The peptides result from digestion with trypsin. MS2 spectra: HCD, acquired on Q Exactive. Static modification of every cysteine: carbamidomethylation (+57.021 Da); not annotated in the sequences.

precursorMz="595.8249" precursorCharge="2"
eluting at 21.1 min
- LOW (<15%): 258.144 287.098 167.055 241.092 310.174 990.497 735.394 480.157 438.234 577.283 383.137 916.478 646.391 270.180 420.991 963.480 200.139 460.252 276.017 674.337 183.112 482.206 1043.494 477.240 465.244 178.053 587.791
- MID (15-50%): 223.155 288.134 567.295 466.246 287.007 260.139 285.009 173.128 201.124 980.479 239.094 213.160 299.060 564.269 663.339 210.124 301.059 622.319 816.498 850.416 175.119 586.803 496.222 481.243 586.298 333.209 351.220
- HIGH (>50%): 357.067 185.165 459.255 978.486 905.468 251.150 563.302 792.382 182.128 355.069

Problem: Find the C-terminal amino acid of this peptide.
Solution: Lysine, symbol K.

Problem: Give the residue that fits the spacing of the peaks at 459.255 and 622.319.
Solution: The two peaks differ by 163.064; this matches tyrosine (Y), residue mass 163.063.

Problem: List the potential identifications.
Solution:
* LVGADIYPNTK	very strong

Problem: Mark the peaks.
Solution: a2 (185.165); b2 (213.160); b3 (270.180); b5-H2O (438.234); y4 (459.255); y5 (622.319); y6 (735.394); y9 (978.486)

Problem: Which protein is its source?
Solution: Serine/threonine-protein phosphatase 6 regulatory subunit 3-like isoform X1 (LOC104235291, A0A1U7XLE5, Nicotiana sylvestris), residues 169 to 179 (shared; other genes: 1).

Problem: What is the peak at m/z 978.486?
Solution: m/z: 978.486 | Ion: y9 | Description: the last 9 residues (GADIYPNTK), charge 1+